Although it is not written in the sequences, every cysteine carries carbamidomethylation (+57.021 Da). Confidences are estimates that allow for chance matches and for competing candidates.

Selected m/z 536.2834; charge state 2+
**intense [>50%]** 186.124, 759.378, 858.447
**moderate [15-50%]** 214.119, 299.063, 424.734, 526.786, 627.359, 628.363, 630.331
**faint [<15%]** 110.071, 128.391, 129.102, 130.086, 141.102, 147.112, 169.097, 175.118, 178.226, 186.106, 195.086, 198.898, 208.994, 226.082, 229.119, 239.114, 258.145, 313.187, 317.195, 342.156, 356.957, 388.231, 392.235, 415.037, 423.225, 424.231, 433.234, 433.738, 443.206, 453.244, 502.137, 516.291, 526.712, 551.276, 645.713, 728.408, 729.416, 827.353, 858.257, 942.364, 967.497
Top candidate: NVVENQAAAR
Confidence: almost certain, 99%
PTMs: none
Taxon: Mus musculus
Observed mass: 1070.552 Da
Fragment assignments: 175.12: y1; 317.20: y3; 388.23: y4; 516.29: y5; 630.33: y6; 759.38: y7; 858.45: y8; 214.12: b2; 313.19: b3; 186.12: a2; 229.12: int VE

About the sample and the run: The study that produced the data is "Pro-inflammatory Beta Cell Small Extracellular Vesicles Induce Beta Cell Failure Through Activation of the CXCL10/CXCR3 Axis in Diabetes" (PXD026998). The sample was prepared from Mus musculus. Sample details: strain: MIN6; material: small extracellular vesicles from beta cells. Protein cleavage by trypsin. Acquisition: HCD on Orbitrap Fusion Lumos.